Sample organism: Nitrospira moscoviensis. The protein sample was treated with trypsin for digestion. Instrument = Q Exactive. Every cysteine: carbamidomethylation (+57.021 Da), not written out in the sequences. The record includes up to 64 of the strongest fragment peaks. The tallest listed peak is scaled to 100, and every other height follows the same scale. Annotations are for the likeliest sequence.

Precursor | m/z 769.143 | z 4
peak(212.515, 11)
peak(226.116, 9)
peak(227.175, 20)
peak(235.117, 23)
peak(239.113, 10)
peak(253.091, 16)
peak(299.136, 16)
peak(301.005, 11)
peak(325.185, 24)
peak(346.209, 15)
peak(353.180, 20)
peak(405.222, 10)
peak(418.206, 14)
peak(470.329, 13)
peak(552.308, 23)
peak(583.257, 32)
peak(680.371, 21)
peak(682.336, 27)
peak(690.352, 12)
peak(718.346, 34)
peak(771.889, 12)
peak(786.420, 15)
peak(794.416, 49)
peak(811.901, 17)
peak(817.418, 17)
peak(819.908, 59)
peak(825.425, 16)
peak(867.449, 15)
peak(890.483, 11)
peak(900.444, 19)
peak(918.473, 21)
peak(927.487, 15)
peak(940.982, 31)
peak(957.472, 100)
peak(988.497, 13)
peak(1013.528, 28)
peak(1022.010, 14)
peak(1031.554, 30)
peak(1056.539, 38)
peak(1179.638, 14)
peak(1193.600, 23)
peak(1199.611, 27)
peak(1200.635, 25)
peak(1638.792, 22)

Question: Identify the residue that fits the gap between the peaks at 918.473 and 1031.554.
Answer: The gap is 113.081, which matches leucine or isoleucine (L/I), residue mass 113.084.

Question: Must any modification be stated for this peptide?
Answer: Yes, this peptide has cyclisation to pyroglutamate on the N-terminus.

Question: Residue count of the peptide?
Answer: 27 residues in total.

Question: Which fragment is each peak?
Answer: y4 = 552.308, y5 +Q = 680.371, y6 +N = 794.416, y7 +Y = 957.472, y8 +V = 1056.539, y9 +H = 1193.600, y13 = 1638.792, y13^2 = 819.908, y17^2 = 1022.010, b4 = 353.180, b7 +LDH = 718.346, b8 +V = 817.418, b9 +T = 918.473, b10 +L = 1031.554, b17^2 = 867.449, b18^2 +F = 940.982, b9-18 = 900.444, b10-18 = 1013.528, a4 = 325.185, a7 = 690.352, int LL = 227.175, int HP = 235.117, int DH = 253.091, int PSN = 299.136, int PAVH = 405.222, int PSNFH = 583.257

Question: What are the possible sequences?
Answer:
- (pyro)-QAGLLDHVTLPAVHPSNFHVYNQYTIR | 99%

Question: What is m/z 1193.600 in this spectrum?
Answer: mz=1193.600; ion=y9; description=the last 9 residues (HVYNQYTIR), charge 1+

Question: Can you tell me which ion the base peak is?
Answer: The signal at m/z 957.472 corresponds to y7, namely the last 7 residues (YNQYTIR), charge 1+.